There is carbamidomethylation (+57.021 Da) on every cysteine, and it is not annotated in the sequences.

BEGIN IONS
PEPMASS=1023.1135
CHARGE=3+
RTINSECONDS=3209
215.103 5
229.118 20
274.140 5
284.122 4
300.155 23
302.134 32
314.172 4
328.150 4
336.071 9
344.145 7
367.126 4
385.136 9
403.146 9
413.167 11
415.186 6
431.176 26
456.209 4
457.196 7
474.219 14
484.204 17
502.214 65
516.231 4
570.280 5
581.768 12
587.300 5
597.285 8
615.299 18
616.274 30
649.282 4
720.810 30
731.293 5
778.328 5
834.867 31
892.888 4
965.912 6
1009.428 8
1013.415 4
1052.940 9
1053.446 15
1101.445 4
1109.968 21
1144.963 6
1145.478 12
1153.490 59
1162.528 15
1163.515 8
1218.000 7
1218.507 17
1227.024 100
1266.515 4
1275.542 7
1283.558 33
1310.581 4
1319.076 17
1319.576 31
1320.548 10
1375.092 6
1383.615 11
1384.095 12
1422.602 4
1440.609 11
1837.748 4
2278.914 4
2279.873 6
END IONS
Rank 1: SDVEAIFSNSSFDLDYDFQRDYYDR [99%]
Molecular formula: C136H187N33O49; Monoisotopic mass: 3066.3155 Da; Mass error: +1.0 ppm; Explained intensity: 84%; Bond coverage: 15 of 24; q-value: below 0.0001; Taxon: Homo sapiens; Neutral mass: 3066.319 Da; Residues the ladder does not order: S1-V3, F12-D13, Y16-D17, F18-R20, Y22-R25
Ions assigned:
- 616.27: y4
- 731.29: y5
- 1162.53: y8
- 581.77: y8++
- 1440.61: y10
- 720.81: y10++
- 778.33: y11++
- 834.87: y12++
- 965.91: y14++
- 1009.43: y15++
- 1052.94: y16++
- 1109.97: y17++
- 1153.49: y18++
- 1227.02: y19++
- 1283.56: y20++
- 1319.08: y21++
- 1383.62: y22++
- 302.13: b3
- 431.18: b4
- 502.21: b5
- 615.30: b6
- 1422.60: y10-H2O
- 1101.45: y17-NH3++
- 1144.96: y18-NH3++
- 1218.51: y19-NH3++
- 1310.58: y21-NH3++
- 1375.09: y22-NH3++
- 284.12: b3-H2O
- 413.17: b4-H2O
- 484.20: b5-H2O
- 597.29: b6-H2O
- 1218.00: b21-NH3++
- 274.14: a3
- 474.22: a5
- 587.30: a6
- 215.10: int. DV
- 229.12: int. VE
- 300.16: int. VEA
- 314.17: int. EAI
- 344.15: int. DVE
- 1053.45: y16++ isotope
- 1319.58: y21++ isotope

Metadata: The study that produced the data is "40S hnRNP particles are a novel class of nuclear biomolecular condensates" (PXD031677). The sample material stems from Homo sapiens. Digested with trypsin.